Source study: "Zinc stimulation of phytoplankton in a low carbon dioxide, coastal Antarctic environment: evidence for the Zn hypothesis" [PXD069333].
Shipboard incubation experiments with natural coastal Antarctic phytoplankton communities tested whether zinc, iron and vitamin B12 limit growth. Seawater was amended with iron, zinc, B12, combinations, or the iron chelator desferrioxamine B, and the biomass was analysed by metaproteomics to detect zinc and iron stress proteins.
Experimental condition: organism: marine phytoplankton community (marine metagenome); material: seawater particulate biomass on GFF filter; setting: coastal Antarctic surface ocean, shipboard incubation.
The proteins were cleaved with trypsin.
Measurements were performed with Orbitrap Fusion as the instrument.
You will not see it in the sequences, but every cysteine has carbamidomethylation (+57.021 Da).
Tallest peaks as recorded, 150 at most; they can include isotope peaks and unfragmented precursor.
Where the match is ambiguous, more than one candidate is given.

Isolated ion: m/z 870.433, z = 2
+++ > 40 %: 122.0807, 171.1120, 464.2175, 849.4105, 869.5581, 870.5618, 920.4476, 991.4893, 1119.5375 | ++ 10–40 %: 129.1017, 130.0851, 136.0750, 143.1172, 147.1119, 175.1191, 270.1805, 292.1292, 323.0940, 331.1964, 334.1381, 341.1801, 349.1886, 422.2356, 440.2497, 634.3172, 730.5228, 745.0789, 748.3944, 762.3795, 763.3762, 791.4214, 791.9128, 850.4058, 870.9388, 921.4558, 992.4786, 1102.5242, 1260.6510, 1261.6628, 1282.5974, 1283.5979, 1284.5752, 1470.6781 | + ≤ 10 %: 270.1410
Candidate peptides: {"AVVSTYQAASGAGLDAMK": "99%"}
Molecular formula: C74H122N20O26S
Monoisotopic mass: 1738.8560 Da
Share of listed intensity explained: 63%
Bonds covered: 12 of 17
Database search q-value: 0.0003
Stretches of unproven order: A1-V2, S4-T5, G11-A12, G13-L14, A16-M17
Marked peaks:
- 991.4893: y11
- 171.1120: b2
- 920.4476: y10
- 849.4105: y9
- 464.2175: y4
- 1119.5375: y12
- 1282.5974: y13
- 634.3172: y6
- 143.1172: a2
- 136.0750: immonium Y
- 270.1805: b3
- 1470.6781: y15
- 129.1017: y1-H2O
- 147.1119: y1
- 762.3795: y8
- 921.4558: y10 isotope
- 292.1292: int YQ
- 440.2497: b5-H2O
- 1283.5979: y13 isotope
- 349.1886: y3
- 1102.5242: y12-NH3
- 763.3762: y8 isotope
- 130.0851: y1-NH3